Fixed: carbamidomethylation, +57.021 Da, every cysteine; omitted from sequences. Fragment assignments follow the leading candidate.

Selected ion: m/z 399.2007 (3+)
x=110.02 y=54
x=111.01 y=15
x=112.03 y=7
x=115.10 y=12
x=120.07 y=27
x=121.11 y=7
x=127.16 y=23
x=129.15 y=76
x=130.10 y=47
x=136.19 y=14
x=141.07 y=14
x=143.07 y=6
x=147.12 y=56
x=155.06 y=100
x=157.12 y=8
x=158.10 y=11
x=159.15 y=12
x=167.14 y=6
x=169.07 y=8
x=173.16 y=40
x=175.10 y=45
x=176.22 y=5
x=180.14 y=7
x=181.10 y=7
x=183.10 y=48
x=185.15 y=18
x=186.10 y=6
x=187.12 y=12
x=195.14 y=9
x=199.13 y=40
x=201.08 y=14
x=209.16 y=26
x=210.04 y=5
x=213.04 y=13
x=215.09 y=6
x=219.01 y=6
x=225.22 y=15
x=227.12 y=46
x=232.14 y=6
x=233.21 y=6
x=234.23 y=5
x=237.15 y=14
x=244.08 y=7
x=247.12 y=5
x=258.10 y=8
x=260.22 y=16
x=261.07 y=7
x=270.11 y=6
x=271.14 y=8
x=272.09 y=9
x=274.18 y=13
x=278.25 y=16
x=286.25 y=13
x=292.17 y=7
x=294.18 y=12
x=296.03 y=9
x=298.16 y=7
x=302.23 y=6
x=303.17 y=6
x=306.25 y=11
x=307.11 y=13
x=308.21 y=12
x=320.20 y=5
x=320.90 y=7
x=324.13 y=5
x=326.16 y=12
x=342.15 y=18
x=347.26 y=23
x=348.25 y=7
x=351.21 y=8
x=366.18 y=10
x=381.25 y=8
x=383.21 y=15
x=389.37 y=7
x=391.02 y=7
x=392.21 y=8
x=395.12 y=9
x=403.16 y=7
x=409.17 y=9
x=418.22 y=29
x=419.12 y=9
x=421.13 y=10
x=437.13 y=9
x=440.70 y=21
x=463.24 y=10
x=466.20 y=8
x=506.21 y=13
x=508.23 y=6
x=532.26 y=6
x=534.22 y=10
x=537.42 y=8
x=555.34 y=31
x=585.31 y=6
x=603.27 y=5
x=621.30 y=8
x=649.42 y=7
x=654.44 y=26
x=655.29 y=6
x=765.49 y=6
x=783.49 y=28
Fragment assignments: 147.12 [y1 +K] | 260.22 [y2 +L] | 347.26 [y3 +S] | 418.22 [y4 +A] | 555.34 [y5 +H] | 278.25 [y5^2] | 654.44 [y6 +V] | 783.49 [y7 +E] | 392.21 [y7^2] | 440.70 [y8^2 +P] | 201.08 [b2 +EA] | 129.15 [y1-18] | 765.49 [y7-18] | 183.10 [b2-18] | 298.16 [b3-18] | 173.16 [a2] | 110.02 [imm H] | 419.12 [y4 M+1] | 655.29 [y6 M+1]
Best candidate: EADPEVHASLK - high
Formula: C51H82N14O19
Precursor mass error: -6.5 ppm
Matched intensity: 34%
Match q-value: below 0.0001
Observed mass: 1194.580 Da
Order not shown by the fragments: E1-A2

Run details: Sample source (organism): Prymnesium parvum. For digestion, trypsin was used. Mass spectrometer: Orbitrap Fusion. Fragmentation method: HCD. Expect fragment mass errors of up to 0.5 m/z.